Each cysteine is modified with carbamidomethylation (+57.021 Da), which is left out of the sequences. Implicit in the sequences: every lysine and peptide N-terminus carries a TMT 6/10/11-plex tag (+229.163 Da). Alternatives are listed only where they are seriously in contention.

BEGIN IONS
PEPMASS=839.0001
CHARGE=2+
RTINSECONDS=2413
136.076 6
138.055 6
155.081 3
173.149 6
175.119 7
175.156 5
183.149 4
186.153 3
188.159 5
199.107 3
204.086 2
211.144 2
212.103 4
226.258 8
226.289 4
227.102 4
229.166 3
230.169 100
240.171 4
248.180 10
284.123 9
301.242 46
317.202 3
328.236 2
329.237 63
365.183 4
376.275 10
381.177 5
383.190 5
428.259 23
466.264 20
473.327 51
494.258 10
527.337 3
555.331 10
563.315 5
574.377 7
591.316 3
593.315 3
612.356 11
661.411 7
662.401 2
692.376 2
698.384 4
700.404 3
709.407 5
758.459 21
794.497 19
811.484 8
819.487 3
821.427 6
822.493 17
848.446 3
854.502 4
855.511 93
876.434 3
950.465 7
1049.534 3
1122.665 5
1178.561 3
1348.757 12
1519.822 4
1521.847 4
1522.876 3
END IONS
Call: VPEGPIPPSTPK
Estimated confidence: very strong, 99%
Mass error: -3.5 ppm; Matched intensity: 77%; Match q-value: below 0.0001; Protein match: Beta-galactosidase (GLB1, P16278); Residues: 360-371; Species: Homo sapiens; Observed mass: 1675.986 Da; Order not fixed by the main ion series: P2-E3
Peak assignments:
m/z 376.275: y1
m/z 473.327: y2
m/z 574.377: y3
m/z 661.411: y4
m/z 758.459: y5
m/z 855.511: y6
m/z 428.259: y6^2
m/z 1122.665: y9
m/z 1348.757: y11
m/z 329.237: b1
m/z 555.331: b3
m/z 612.356: b4
m/z 709.407: b5
m/z 822.493: b6
m/z 301.242: a1
m/z 527.337: a3
m/z 794.497: a6
m/z 155.081: internal GP
m/z 183.149: internal PI-28
m/z 199.107: internal TP
m/z 211.144: internal PI
m/z 227.102: internal PE
m/z 284.123: internal PEG
m/z 381.177: internal PEGP
m/z 383.190: internal PPST
m/z 494.258: internal PEGPI
m/z 591.316: internal PEGPIP
m/z 230.169: whole tag

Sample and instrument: Sample species: Homo sapiens. The sample: strain: SaOS-2; material: osteosarcoma cells; tmt mix: MST4 overexpression and empty vector control, three replicates each. Protease used: trypsin. Measured on Orbitrap Fusion (HCD).